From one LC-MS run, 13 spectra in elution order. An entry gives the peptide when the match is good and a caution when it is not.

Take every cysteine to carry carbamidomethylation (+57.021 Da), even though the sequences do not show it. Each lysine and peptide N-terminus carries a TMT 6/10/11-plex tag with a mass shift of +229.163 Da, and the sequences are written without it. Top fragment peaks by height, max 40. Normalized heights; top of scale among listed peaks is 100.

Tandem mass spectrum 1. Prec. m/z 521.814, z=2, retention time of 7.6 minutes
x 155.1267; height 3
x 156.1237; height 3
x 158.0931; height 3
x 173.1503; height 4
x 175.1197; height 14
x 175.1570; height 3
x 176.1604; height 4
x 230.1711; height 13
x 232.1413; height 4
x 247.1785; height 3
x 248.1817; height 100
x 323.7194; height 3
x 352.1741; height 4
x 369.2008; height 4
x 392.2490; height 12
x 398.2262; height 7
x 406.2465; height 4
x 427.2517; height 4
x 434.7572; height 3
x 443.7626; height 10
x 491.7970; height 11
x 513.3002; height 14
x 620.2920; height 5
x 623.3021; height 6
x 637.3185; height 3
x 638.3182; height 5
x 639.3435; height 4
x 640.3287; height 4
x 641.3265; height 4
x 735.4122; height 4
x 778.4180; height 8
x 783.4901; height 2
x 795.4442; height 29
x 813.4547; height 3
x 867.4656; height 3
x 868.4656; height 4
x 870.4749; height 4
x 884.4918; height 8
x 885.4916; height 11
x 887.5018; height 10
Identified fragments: no ion series assigned
Best match: unidentified
Precursor neutral mass: 1041.613 Da

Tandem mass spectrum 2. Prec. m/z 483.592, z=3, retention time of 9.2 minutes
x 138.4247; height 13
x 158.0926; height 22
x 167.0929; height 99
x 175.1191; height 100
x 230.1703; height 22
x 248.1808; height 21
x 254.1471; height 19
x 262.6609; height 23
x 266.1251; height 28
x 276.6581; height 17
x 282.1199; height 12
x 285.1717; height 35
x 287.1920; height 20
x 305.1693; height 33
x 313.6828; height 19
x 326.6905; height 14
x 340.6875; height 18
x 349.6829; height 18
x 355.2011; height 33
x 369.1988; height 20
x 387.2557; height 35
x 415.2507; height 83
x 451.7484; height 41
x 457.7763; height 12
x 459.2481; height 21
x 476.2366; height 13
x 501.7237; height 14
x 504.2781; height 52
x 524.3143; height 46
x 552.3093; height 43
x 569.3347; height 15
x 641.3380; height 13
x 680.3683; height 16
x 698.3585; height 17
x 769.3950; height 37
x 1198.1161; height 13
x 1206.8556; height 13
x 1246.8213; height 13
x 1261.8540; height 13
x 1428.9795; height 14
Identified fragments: no ion series assigned
Best match: unidentified
Precursor neutral mass: 1447.754 Da

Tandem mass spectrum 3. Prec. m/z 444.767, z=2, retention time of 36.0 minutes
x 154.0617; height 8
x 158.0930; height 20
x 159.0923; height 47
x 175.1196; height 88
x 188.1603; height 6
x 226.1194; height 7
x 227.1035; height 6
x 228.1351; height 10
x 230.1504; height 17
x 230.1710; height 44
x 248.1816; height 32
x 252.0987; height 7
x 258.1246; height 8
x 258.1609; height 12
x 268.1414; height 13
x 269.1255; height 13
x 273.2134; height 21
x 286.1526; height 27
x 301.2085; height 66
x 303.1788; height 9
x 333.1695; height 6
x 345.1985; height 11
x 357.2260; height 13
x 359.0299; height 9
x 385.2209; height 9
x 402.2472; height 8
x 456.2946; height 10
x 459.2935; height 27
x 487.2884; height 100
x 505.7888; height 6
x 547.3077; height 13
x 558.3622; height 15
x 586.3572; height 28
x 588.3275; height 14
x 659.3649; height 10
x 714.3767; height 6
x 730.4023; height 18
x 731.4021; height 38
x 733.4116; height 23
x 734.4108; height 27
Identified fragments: no ion series assigned
Best match: none found
Precursor neutral mass: 887.519 Da

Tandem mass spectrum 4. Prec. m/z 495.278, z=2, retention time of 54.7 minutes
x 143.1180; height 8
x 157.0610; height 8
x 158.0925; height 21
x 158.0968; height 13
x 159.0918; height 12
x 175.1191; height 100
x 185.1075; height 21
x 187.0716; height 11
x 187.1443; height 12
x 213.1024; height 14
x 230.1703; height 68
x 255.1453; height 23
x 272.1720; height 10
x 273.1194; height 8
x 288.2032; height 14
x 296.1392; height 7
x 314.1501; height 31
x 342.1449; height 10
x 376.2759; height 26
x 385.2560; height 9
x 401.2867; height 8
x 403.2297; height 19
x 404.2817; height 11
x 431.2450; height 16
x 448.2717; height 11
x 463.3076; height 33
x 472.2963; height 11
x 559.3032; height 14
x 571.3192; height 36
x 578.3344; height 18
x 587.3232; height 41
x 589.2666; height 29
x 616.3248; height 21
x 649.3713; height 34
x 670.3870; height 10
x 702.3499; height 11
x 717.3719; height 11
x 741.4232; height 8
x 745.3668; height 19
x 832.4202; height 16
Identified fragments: no ion series assigned
Best match: no peptide assigned
Precursor neutral mass: 988.541 Da
Some peaks fit a peptide that may have been co-isolated: GGSQGEAVGELPR (3+), giving y1 175.1191, y2 272.1720, y3 385.2560, b3 431.2450, b4 559.3032, y5 571.3192, b5 616.3248, y6 670.3870, y7 741.4232, b6 745.3668

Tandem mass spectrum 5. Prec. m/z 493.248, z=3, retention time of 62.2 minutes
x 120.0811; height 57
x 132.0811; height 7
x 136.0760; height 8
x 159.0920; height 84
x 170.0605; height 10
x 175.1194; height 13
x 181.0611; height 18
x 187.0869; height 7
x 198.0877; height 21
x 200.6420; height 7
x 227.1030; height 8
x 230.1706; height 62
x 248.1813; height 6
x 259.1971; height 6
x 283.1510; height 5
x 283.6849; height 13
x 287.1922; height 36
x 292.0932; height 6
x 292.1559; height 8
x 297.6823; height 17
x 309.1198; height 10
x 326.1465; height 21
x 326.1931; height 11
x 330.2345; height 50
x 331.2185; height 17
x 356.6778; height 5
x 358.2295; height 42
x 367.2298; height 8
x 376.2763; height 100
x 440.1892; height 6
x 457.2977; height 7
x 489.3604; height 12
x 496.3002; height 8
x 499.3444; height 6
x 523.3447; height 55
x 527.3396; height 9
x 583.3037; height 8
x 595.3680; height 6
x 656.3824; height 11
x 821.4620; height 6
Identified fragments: no ion series assigned
Best match: not identified
Precursor neutral mass: 1476.722 Da

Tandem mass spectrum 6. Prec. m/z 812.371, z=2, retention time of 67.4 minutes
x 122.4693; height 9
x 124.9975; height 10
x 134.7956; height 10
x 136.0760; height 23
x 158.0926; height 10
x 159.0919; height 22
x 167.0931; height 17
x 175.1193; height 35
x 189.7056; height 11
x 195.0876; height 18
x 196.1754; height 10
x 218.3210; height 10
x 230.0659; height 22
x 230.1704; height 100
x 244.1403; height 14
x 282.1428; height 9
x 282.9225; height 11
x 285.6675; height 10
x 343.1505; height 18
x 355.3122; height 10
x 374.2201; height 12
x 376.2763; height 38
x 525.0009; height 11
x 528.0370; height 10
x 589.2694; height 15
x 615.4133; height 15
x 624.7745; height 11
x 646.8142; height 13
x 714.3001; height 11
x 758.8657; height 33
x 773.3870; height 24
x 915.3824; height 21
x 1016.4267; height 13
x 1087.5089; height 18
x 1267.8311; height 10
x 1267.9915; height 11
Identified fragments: no ion series assigned
Best match: no peptide assigned
Precursor neutral mass: 1622.727 Da

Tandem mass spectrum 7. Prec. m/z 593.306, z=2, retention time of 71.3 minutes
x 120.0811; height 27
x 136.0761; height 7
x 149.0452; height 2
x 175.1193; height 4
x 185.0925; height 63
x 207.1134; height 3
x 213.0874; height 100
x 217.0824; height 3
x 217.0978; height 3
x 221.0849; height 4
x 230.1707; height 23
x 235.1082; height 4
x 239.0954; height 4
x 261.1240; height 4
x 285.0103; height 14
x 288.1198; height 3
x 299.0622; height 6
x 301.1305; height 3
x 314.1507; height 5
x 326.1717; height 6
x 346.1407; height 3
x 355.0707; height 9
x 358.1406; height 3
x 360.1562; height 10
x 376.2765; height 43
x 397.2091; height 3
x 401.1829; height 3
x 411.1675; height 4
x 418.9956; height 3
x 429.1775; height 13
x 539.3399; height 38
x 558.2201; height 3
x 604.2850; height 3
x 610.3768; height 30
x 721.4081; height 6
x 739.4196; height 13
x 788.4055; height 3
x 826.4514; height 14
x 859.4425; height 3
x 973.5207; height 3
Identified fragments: no ion series assigned
Best match: no reliable match
Precursor neutral mass: 1184.597 Da

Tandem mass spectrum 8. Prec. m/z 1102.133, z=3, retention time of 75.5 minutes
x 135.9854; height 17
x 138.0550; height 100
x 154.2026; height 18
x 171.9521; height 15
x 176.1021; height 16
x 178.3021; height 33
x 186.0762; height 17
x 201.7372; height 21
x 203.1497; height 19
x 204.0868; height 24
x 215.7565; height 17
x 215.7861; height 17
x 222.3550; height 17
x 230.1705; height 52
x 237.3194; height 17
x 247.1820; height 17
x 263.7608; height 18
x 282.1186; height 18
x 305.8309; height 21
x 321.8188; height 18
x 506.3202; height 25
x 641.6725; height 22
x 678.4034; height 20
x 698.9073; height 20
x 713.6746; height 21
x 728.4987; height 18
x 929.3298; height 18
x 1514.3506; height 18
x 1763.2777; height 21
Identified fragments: no ion series assigned
Best match: no peptide assigned
Precursor neutral mass: 3303.377 Da

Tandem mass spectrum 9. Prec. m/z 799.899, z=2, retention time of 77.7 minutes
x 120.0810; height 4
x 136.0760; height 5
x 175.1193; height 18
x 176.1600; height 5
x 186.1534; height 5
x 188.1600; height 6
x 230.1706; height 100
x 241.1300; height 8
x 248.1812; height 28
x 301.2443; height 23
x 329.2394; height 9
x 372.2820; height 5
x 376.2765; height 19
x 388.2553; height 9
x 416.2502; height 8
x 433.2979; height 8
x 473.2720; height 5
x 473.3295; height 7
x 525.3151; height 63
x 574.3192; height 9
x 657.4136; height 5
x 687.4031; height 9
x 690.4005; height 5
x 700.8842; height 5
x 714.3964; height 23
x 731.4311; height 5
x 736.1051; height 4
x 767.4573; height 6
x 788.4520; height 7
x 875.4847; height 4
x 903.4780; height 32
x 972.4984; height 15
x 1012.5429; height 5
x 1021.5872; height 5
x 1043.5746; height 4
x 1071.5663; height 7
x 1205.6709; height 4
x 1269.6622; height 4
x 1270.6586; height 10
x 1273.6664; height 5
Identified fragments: no ion series assigned
Best match: none found
Precursor neutral mass: 1597.783 Da

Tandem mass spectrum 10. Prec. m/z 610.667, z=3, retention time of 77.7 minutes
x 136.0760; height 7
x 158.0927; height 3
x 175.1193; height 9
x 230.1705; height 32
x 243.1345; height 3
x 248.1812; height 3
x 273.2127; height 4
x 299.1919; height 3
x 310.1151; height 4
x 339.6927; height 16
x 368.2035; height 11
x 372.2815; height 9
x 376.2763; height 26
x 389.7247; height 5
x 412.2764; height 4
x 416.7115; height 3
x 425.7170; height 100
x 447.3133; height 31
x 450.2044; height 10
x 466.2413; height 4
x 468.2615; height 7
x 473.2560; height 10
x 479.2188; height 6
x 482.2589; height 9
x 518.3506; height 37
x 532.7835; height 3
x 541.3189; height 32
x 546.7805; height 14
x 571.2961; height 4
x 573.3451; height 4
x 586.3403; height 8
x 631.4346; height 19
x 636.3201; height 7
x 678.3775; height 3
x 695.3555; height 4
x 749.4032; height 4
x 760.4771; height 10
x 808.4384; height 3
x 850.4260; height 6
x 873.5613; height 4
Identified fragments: no ion series assigned
Best match: unknown
Precursor neutral mass: 1828.979 Da

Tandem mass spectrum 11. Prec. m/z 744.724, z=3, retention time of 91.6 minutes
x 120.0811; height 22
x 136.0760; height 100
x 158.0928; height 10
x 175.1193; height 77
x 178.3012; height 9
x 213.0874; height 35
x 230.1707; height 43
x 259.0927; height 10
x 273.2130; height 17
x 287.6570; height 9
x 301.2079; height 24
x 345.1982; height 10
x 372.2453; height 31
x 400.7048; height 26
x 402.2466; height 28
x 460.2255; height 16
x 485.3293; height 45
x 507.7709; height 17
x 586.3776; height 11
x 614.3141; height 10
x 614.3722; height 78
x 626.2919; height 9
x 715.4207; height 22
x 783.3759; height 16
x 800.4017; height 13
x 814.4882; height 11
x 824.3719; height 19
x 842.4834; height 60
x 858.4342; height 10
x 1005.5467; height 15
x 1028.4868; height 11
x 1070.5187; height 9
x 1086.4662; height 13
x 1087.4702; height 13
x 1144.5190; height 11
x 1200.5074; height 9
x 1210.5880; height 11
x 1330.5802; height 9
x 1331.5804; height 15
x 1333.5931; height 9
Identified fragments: no ion series assigned
Best match: unassigned
Precursor neutral mass: 2231.150 Da

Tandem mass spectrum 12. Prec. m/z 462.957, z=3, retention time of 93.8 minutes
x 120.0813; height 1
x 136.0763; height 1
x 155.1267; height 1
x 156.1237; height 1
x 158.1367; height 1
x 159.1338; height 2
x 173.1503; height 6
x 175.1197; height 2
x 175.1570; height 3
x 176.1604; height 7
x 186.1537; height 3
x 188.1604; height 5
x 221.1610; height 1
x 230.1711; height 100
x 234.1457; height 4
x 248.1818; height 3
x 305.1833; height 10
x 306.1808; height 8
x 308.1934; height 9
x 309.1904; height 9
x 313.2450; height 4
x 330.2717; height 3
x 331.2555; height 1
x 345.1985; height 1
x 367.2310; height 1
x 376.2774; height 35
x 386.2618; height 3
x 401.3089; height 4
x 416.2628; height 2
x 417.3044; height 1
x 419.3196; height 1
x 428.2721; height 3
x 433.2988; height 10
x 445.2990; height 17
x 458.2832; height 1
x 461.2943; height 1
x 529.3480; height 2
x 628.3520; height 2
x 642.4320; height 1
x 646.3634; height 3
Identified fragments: {"175.1197": "y1 +R", "416.2628": "y3 +LQ", "529.3480": "y4 +I", "642.4320": "y5 +L", "345.1985": "b1 +D", "458.2832": "b2 +L", "646.3634": "b4 +TS", "628.3520": "b4-18", "230.1711": "intact tag"}
Best match: DLTSVLILQR
Estimated confidence: very likely, 90%
Elemental formula: C59[13C]4H112N15[15N]O18; Intensity explained: 42%; Bond coverage: 7 of 9; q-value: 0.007; Precursor neutral mass: 1385.849 Da; Order not fixed by the main ion series: T3-S4, L8-Q9

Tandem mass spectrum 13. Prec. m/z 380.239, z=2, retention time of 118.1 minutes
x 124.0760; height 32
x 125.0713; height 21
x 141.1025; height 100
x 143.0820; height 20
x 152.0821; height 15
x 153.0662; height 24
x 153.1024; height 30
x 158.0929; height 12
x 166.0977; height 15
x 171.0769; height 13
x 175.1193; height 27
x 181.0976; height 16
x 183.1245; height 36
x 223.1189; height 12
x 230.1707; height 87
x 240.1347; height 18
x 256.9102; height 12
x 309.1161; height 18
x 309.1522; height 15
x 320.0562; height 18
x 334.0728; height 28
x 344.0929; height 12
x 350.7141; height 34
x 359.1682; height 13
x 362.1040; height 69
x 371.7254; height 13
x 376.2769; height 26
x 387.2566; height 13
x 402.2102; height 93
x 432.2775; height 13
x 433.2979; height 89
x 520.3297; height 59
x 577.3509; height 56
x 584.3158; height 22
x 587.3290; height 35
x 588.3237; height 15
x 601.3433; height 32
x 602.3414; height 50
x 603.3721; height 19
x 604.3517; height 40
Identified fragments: no ion series assigned
Best match: unassigned
Precursor neutral mass: 758.463 Da

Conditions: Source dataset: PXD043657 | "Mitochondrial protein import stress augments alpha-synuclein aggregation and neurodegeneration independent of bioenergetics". The origin of the sample is Mus musculus. Mouse model of Parkinson disease expressing A53T alpha-synuclein was compared with the same model carrying a mild mitochondrial protein import clogger (Ant1 mutant). Detergent-insoluble fractions of spinal cord were analysed by TMT proteomics to find co-aggregating mitochondrial proteins. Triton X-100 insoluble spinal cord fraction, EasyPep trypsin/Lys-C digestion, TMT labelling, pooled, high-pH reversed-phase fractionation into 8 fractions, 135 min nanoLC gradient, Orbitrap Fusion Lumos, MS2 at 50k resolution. The sample: material: spinal cord, Triton X-100 insoluble fraction; extract: 0.5% Triton X-100 insoluble fraction. The digesting enzyme was trypsin. MS used: Orbitrap Fusion Lumos.